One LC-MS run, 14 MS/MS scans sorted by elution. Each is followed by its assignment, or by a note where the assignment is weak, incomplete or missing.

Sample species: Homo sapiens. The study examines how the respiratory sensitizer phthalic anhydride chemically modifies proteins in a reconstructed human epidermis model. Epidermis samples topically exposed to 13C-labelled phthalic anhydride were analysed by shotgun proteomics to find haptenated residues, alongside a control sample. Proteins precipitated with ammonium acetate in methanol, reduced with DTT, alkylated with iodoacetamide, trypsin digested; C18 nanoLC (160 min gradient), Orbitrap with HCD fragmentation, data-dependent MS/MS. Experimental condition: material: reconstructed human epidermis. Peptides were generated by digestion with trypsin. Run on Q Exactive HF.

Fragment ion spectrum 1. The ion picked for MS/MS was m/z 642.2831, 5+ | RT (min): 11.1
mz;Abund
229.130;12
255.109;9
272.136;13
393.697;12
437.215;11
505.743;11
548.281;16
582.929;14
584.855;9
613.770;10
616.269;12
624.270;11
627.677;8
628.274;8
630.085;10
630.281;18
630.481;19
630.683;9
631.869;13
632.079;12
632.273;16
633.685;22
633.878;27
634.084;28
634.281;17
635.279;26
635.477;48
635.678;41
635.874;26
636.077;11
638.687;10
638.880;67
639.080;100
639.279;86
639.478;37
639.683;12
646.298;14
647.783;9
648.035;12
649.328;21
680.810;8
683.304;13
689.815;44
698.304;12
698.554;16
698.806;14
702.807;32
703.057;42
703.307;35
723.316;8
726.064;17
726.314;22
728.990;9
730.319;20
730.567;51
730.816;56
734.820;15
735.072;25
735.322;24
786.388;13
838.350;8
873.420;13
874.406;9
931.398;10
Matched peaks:
y_5: 548.281
y_6: 649.328
y_7: 786.388
y_7^2: 393.697
y_8: 873.420
y_8^2: 437.215
y_9^2: 505.743
y_12^2: 646.298
y_13^2: 689.815
y_17^3: 582.929
y_18^2: 931.398
y_20^3: 683.304
y_21^3: 728.990
b_3: 272.136
b_11^2: 624.270
y_13-18^2: 680.810
b_3-17: 255.109
b_16-17^2: 838.350
precursor-18^5: 638.687
precursor-17^5: 638.880
precursor-17^5+i: 639.080
precursor-17^5+2i: 639.279
precursor-17^5+3i: 639.478
Peptide: GGR(+0.98)QGYHHEHSVDSSGHSGSHHSHTTSQGR, toss-up, 40%

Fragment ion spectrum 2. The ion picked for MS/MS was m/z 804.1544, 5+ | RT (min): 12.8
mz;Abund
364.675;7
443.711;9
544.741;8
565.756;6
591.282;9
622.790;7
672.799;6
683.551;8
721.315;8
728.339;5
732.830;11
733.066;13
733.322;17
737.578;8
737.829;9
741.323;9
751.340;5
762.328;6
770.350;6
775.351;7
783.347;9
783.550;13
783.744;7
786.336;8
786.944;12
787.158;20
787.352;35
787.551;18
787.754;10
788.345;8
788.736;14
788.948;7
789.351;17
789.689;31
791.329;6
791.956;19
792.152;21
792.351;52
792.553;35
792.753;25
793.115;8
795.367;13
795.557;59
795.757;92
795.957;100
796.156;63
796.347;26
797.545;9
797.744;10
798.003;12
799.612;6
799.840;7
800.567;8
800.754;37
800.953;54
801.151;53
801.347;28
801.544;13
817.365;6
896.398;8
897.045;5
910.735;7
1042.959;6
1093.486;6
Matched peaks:
y_6: 591.282
y_7: 728.339
y_7^2: 364.675
y_9^2: 443.711
y_11^2: 544.741
y_12^2: 622.790
Peptide: QGSYHEQSVDRSGHSGSHHSHTTSQGRSDASHGQSGSR at M+1, long shot, 15% or QGSYHEQSVDRSGHSGSHHSHTTSQGR(+0.98)SDASHGQSGSR, long shot, 10% or Q(+0.98)GSYHEQSVDRSGHSGSHHSHTTSQGRSDASHGQSGSR, long shot, 10% or QGSYHEQSVDR(+0.98)SGHSGSHHSHTTSQGRSDASHGQSGSR, long shot, 10%

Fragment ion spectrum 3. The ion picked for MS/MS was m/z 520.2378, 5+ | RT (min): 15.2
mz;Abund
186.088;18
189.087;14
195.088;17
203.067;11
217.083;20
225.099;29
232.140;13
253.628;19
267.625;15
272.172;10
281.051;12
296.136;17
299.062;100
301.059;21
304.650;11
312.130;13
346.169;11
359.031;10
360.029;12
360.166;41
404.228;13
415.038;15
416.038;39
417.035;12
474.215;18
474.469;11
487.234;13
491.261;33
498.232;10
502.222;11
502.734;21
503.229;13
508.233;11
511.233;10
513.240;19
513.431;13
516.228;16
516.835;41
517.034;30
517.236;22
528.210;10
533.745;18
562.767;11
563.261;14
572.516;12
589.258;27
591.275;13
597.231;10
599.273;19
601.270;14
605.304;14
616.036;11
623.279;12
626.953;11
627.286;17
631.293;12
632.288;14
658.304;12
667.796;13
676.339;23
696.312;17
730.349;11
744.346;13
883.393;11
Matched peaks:
y_3: 404.228
y_4: 491.261
y_6: 676.339
y_9^2: 487.234
y_11^2: 599.273
y_12^2: 667.796
y_13^2: 696.312
y_14^3: 498.232
y_17^2: 883.393
y_17^3: 589.258
y_18^3: 626.953
b_2: 195.088
b_3: 296.136
b_5^2: 267.625
b_6: 591.275
b_7^2: 360.166
b_10^2: 502.734
b_13^2: 632.288
b_15^2: 744.346
b_5-18: 516.228
b_13-18^2: 623.279
precursor-17^5: 516.835
internal SHS: 312.130
precursor-17^5+i: 517.034
precursor-17^5+2i: 517.236
y_18^3+i: 627.286
Peptide: HGTTHGQIGDTTGHSHSGH(+15.99)GQSTQR, toss-up, 40% or HGTTHGQIGDTTGHSH(+15.99)SGHGQSTQR, long shot, 25%

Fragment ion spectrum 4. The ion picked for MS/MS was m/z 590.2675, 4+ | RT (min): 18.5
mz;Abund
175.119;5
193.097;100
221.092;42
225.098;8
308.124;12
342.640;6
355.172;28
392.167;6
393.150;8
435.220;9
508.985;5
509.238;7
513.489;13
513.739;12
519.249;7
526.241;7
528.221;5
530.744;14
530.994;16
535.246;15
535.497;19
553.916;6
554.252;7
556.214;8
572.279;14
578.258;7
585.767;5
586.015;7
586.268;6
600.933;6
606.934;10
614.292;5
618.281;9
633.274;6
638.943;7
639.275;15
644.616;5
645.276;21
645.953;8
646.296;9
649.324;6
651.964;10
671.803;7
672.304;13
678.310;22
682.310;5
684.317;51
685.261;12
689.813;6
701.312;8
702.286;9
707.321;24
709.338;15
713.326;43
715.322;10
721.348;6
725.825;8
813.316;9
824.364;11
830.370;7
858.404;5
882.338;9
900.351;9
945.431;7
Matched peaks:
y_4: 435.220
y_5: 572.279
y_6: 709.338
y_6^2: 355.172
y_7: 824.364
y_15^3: 618.281
y_16^3: 651.964
y_17^3: 684.317
y_17^4: 513.489
y_18^3: 713.326
y_18^4: 535.246
b_2: 221.092
b_3: 308.124
y_10-17^2: 578.258
a_2: 193.097
precursor-18^4: 585.767
precursor-17^4: 586.015
y_17^4+i: 513.739
y_18^4+i: 535.497
precursor-17^4+i: 586.268
Peptide: GYSPTHREEEYGKN(+0.98)HHNSSK, likely, 65% or GYSPTHR(+0.98)EEEYGKNHHNSSK, long shot, 20%

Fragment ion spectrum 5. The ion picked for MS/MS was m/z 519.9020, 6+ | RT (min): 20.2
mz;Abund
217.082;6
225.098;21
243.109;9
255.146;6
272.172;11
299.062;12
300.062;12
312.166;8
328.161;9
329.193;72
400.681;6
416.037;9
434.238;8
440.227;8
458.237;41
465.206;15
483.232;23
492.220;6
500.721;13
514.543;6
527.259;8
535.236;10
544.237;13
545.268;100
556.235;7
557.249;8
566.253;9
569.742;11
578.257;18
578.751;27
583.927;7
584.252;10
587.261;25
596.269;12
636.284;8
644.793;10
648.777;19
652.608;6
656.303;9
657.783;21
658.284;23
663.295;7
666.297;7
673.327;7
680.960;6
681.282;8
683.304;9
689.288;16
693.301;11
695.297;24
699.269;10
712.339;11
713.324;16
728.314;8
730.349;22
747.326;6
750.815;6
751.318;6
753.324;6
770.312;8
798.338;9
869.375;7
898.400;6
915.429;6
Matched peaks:
y_2: 272.172
y_3: 329.193
y_4: 458.237
y_5: 545.268
y_6: 673.327
y_7: 730.349
y_9: 915.429
b_2: 225.098
b_11^2: 587.261
y_2-17: 255.146
y_3-17: 312.166
y_4-18: 440.227
y_5-18: 527.259
y_6-17: 656.303
y_6-18^2: 328.161
y_7-18: 712.339
y_7-17: 713.324
y_9-17: 898.400
b_10-17^2: 535.236
b_11-18^2: 578.257
b_11-17^2: 578.751
internal SQ(+0.98): 217.082
internal GQG: 243.109
Peptide: HSGSRHHEASSRADSSGHSQ(+0.98)VGQGQSEGPR at M+1, toss-up, 50% or HSGSRHHEASSRADSSGHSQVGQGQSEGPR at M+2, toss-up, 40%

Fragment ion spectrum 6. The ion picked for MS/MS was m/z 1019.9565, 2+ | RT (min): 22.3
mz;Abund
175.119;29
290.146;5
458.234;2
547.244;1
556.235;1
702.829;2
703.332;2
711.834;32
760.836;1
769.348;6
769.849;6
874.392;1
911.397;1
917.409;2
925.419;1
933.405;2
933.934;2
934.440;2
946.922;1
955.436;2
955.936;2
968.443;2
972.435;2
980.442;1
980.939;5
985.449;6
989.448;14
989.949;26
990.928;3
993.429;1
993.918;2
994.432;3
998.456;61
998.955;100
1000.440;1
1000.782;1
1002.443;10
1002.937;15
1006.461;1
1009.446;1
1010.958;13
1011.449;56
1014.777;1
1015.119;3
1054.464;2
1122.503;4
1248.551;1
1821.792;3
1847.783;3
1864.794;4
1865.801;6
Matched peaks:
y_1: 175.119
y_2: 290.146
y_4: 547.244
y_8: 985.449
y_9: 1122.503
y_12^2: 711.834
y_13^2: 769.348
y_16^2: 955.436
b_8: 917.409
b_9: 1054.464
b_16: 1864.794
y_12-18^2: 702.829
y_13-17^2: 760.836
y_16-17^2: 946.922
b_16-17: 1847.783
precursor-18^2: 1010.958
precursor-17^2: 1011.449
y_12-18^2+i: 703.332
y_13^2+i: 769.849
y_16^2+i: 955.936
b_16+i: 1865.801
Peptide: EQ(+0.98)SRDGSRHPGFHQEDR, long shot, 35%

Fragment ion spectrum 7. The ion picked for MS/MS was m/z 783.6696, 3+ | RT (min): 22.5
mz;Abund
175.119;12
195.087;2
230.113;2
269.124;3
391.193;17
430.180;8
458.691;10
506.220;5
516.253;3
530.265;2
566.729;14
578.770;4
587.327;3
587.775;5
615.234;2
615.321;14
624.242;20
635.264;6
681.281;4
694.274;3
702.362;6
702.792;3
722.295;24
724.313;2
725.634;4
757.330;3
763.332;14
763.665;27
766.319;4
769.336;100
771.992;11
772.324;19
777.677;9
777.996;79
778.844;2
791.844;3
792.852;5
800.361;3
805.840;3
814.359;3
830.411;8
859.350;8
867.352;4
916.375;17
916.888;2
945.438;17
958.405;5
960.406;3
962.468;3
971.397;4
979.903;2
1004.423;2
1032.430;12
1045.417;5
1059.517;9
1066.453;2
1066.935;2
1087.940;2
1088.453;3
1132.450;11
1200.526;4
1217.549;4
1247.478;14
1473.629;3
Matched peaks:
y_1: 175.119
y_3: 391.193
y_4: 506.220
y_5: 635.264
y_6: 722.295
y_7: 859.350
y_7^2: 430.180
y_8: 916.375
y_8^2: 458.691
y_9: 1045.417
y_10: 1132.450
y_10^2: 566.729
y_11: 1247.478
y_11^2: 624.242
b_5: 516.253
b_6: 615.321
b_8: 830.411
b_9: 945.438
b_11: 1217.549
b_15^2: 814.359
b_18^2: 979.903
b_20^2: 1087.940
y_11-18^2: 615.234
y_12-17^2: 694.274
b_11-17: 1200.526
b_14-17: 1473.629
b_15-17^2: 805.840
b_18-17^2: 971.397
a_6: 587.327
precursor-17^3: 777.996
internal GH: 195.087
Peptide: RQGSSVSQDR(+0.98)DSEGHSEDSER, very likely, 90%
Elemental formula: C88H141N33O43
Calculated mass: 2347.9861 Da
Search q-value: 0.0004
Residues whose order the peaks leave open: R1-S5, S7-Q8, S19-E20

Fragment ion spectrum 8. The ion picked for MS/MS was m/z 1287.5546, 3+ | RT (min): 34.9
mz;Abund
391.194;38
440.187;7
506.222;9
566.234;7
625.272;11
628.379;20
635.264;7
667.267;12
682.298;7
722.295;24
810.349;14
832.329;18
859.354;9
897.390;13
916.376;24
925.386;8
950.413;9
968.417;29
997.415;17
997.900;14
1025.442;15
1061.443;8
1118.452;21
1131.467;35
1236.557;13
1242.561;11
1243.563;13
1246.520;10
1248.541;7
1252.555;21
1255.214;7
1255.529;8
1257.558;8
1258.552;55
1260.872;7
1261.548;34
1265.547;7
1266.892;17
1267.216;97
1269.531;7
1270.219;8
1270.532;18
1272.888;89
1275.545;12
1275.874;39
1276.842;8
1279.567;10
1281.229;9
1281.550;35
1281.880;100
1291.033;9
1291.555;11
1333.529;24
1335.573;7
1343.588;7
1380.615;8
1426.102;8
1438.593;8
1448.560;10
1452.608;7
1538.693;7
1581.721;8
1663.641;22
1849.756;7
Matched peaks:
y_3: 391.194
y_4: 506.222
y_5: 635.264
y_6: 722.295
y_7: 859.354
y_8: 916.376
y_10: 1131.467
y_10^2: 566.234
y_12: 1333.529
y_12^2: 667.267
y_13: 1448.560
y_15: 1663.641
y_15^2: 832.329
y_17: 1849.756
y_17^2: 925.386
y_19^2: 997.415
y_20^2: 1061.443
y_24^2: 1291.033
b_4: 440.187
b_6: 625.272
b_7: 682.298
b_8: 810.349
b_9: 897.390
b_10: 968.417
b_11: 1025.442
b_10-18: 950.413
b_13-17: 1261.548
precursor-17^3: 1281.229
Peptide: HSQSGQGQSAGPRTSRN(+0.98)QGSSVSQDSDSQGHSEDSER at M+2, likely, 70% or HSQSGQGQSAGPRTSRNQ(+0.98)GSSVSQDSDSQGHSEDSER at M+2, long shot, 15% or HSQSGQGQSAGPRTSRNQGSSVSQDSDSQGHSEDSER at M+3, long shot, 5%

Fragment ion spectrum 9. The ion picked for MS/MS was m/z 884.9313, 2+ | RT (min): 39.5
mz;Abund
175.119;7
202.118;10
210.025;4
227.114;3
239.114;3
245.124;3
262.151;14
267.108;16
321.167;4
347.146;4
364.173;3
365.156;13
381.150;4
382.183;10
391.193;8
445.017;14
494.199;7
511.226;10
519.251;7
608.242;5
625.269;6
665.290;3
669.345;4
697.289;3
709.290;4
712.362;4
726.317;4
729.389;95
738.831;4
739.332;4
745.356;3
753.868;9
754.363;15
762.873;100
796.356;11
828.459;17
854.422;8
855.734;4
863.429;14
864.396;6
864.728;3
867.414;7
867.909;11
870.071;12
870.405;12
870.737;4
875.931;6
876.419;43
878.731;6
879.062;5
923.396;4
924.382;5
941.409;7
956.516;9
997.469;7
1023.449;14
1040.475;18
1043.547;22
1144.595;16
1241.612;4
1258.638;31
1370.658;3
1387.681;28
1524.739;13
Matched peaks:
y_1: 175.119
y_2: 262.151
y_3: 391.193
y_4: 519.251
y_6: 729.389
y_7: 828.459
y_8: 956.516
y_9: 1043.547
y_10: 1144.595
y_11: 1258.638
y_12: 1387.681
y_13: 1524.739
y_13^2: 762.873
b_2: 245.124
b_3: 382.183
b_4: 511.226
b_5: 625.269
b_6: 726.317
b_8: 941.409
b_9: 1040.475
b_13^2: 754.363
y_6-17: 712.362
y_11-17: 1241.612
y_12-17: 1370.658
y_13-18^2: 753.868
b_2-18: 227.114
b_3-18: 364.173
b_3-17: 365.156
b_4-17: 494.199
b_5-17: 608.242
b_6-17: 709.290
b_8-18: 923.396
b_8-17: 924.382
b_9-17: 1023.449
b_13-18^2: 745.356
precursor-18^2: 875.931
precursor-17^2: 876.419
internal HE-28: 239.114
internal HE: 267.108
internal HEN: 381.150
Peptide: SR(+0.98)HENTSQVPLQESR, very likely, 90%
Elemental formula: C71H117N25O28
Calculated mass: 1767.8500 Da
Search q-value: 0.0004
Residues whose order the peaks leave open: S1-R2, P10-L11

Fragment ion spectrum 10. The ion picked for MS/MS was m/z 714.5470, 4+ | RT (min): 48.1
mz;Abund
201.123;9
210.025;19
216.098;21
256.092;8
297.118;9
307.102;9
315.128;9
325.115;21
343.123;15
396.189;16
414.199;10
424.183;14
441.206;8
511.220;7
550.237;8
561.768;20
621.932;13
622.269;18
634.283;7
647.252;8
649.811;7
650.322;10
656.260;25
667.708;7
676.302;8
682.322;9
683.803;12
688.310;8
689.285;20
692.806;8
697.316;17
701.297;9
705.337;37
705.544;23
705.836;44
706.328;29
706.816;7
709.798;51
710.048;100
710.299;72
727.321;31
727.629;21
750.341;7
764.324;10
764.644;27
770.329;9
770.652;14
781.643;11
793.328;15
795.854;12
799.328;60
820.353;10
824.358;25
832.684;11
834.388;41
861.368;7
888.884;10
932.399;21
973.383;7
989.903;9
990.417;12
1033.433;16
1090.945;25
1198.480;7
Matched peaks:
y_7: 750.341
y_10^2: 561.768
y_12^2: 683.803
y_13^2: 727.321
y_14^2: 795.854
y_15^2: 824.358
y_16^2: 888.884
y_17^2: 932.399
y_17^3: 621.932
y_18^2: 989.903
y_19^2: 1033.433
y_19^3: 689.285
y_20^2: 1090.945
y_20^3: 727.629
y_21^3: 770.329
y_22^2: 1198.480
y_22^3: 799.328
y_24^3: 861.368
b_22^3: 793.328
b_3-17: 256.092
b_4-17: 343.123
b_5-18: 441.206
b_10-18: 973.383
precursor-18^4: 709.798
precursor-17^4: 710.048
internal SQ: 216.098
y_17^3+i: 622.269
precursor-17^4+i: 710.299
Peptide: QGSSVSQDSDSEGHSEDSERWSGSASR at M+1, very likely, 85%
Elemental formula: C110H168N38O52
Calculated mass: 2853.1670 Da
Residues whose order the peaks leave open: Q1-S3, S4-V5, E16-D17, S18-R20, W21-S22, G23-R27

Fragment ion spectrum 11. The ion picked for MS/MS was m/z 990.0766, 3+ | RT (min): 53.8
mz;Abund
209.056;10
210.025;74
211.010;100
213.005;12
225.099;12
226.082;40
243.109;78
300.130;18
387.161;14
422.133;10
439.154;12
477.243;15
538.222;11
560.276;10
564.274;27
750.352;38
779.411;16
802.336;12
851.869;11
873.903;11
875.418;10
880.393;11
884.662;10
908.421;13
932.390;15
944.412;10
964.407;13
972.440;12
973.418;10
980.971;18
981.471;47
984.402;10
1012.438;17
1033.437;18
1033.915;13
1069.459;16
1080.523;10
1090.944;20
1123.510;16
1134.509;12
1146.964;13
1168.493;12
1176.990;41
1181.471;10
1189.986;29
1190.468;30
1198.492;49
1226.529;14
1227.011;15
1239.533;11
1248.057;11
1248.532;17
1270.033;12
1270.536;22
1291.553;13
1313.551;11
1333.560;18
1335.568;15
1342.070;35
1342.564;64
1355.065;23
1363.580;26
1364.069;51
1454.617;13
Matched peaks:
y_5: 477.243
y_6: 564.274
y_7: 750.352
y_10: 1123.510
y_13: 1454.617
y_17^2: 932.390
y_19^2: 1033.437
y_20^2: 1090.944
y_22^2: 1198.492
y_24^2: 1291.553
y_26^2: 1363.580
b_2: 243.109
b_3: 300.130
b_4: 387.161
y_22-17^2: 1189.986
y_26-17^2: 1355.065
b_2-18: 225.099
b_2-17: 226.082
precursor-17^3: 984.402
Peptide: NQGSSVSQDSDSQGHSEDSER(+0.98)WSGSASR, toss-up, 40%

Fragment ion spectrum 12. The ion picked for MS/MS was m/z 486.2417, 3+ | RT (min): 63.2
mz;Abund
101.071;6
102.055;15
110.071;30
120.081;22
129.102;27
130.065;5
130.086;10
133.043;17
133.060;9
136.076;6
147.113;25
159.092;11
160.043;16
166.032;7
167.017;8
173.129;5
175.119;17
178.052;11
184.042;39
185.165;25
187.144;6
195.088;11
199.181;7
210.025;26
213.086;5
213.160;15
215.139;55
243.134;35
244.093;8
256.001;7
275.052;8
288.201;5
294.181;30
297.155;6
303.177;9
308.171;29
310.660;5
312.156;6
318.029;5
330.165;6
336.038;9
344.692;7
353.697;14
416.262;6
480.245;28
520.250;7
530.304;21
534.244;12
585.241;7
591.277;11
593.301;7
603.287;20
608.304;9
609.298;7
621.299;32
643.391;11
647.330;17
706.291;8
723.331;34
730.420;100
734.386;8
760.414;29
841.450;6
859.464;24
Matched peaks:
y_1: 147.113
y_2: 294.181
y_4: 480.245
y_5: 608.304
y_6: 723.331
b_3: 308.171
b_5: 520.250
b_6: 621.299
b_7: 734.386
y_1-18: 129.102
y_1-17: 130.086
y_5-17: 591.277
b_6-18: 603.287
a_6: 593.301
internal DTL-18: 312.156
internal DTL: 330.165
immonium Q: 101.071
immonium E: 102.055
immonium H: 110.071
immonium F: 120.081
Peptide: LGHPDTLN(+0.98)QGEFK, very likely, 90% or LGHPDTLNQ(+0.98)GEFK, long shot, 5%
Elemental formula: C64H97N17O22
Calculated mass: 1455.6994 Da
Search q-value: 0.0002
Residues whose order the peaks leave open: L1-H3, P4-D5, G10-E11

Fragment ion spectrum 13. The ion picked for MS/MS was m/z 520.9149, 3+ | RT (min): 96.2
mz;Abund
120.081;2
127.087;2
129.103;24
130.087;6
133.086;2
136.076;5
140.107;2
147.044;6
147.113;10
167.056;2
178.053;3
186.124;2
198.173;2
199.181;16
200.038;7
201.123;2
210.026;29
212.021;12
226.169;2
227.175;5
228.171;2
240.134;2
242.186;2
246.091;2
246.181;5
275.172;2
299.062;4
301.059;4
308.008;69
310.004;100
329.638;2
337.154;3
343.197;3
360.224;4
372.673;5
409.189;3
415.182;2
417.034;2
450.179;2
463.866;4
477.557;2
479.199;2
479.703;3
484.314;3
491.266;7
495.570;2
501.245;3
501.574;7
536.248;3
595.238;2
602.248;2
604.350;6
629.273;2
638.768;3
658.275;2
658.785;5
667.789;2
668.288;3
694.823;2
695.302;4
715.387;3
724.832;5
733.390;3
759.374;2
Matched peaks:
y_1: 147.113
y_2: 246.181
y_3: 360.224
y_4: 491.266
y_5: 604.350
y_6: 733.390
y_10^2: 667.789
b_2: 227.175
b_7^2: 479.199
y_1-18: 129.103
y_1-17: 130.087
y_2-18: 228.171
y_3-17: 343.197
y_6-18: 715.387
y_10-18^2: 658.785
a_2: 199.181
immonium Y: 136.076
Peptide: LLKEYQELMNVK with an iron(III) ion in place of three protons (+52.911 Da) (unlocalised), very likely, 90%

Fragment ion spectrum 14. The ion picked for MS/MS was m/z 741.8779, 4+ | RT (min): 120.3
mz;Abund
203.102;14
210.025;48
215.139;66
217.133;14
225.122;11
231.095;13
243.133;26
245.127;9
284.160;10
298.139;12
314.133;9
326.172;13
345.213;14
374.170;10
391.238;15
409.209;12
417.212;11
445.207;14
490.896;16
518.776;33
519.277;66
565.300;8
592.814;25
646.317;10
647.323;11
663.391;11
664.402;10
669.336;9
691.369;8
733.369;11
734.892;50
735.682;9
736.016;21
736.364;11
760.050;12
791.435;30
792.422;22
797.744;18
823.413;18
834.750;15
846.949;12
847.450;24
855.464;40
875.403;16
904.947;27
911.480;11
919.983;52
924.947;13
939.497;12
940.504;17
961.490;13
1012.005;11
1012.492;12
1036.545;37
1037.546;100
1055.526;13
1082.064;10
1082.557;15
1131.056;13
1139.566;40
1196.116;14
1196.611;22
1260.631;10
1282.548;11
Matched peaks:
y_11^2: 691.369
y_12^2: 734.892
y_13^2: 791.435
y_14^2: 855.464
y_15^2: 919.983
y_18^2: 1082.064
y_19^2: 1139.566
y_19^3: 760.050
y_20^2: 1196.116
y_20^3: 797.744
y_21^2: 1260.631
b_2: 243.133
y_14-17^2: 846.949
y_15-17^2: 911.480
y_19-17^2: 1131.056
b_2-18: 225.122
b_3-18: 326.172
b_6-18: 669.336
a_2: 215.139
y_14-17^2+i: 847.450
y_18^2+i: 1082.557
y_20^2+i: 1196.611
Peptide: ELTTEIDN(-17.03)NIEQISSYKSEITELRR, long shot, 20% or ELTTEIDNN(-17.03)IEQISSYKSEITELRR, long shot, 20%